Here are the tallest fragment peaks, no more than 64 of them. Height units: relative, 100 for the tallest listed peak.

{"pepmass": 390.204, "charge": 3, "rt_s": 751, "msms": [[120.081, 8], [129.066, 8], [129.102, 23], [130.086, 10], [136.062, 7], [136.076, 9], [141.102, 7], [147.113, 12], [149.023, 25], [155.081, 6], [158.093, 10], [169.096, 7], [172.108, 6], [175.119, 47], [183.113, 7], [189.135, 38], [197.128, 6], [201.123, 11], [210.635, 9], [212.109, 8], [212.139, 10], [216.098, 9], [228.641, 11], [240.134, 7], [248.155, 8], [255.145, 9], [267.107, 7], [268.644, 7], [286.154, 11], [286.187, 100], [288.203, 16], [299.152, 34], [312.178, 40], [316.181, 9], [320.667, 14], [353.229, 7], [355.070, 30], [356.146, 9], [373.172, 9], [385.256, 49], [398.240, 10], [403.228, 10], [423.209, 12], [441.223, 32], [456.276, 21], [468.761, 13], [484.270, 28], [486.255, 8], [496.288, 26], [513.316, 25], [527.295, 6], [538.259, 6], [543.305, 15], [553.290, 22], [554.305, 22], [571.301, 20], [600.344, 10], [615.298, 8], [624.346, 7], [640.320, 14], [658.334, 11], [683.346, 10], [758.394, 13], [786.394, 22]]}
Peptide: KEDLEIEHR
Certainty: 99%
Chemical formula: C49H81N15O18 | Calculated monoisotopic mass: 1167.5884 Da | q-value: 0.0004 | Neutral mass: 1167.590 Da | Peptide ends: one end was not made by the enzyme
Explained peaks: [(175.119, "y(1)"), (312.178, "y(2)"), (441.223, "y(3)"), (554.305, "y(4)"), (683.346, "y(5)"), (373.172, "b(3)"), (486.255, "b(4)"), (615.298, "b(5)"), (158.093, "y(1)-NH3"), (423.209, "y(3)-H2O"), (212.109, "y(3)-H2O++"), (240.134, "b(2)-H2O"), (356.146, "b(3)-NH3")]

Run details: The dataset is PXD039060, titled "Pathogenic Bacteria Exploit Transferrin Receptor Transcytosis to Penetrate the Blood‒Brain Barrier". Derived from Homo sapiens. The study asks how meningitis-causing bacteria (NMEC, GBS and SPN) cross the blood-brain barrier, testing whether bacteria-containing vesicles fuse with transferrin receptor vesicles to allow transcytosis in human brain microvascular endothelial cells. Bacteria-containing vesicles were isolated magnetically from infected cells for proteomic analysis. Conditions of this sample: strain: HBMEC (human brain microvascular endothelial cells). Cleavage enzyme: trypsin. Measured on Q Exactive HF (HCD).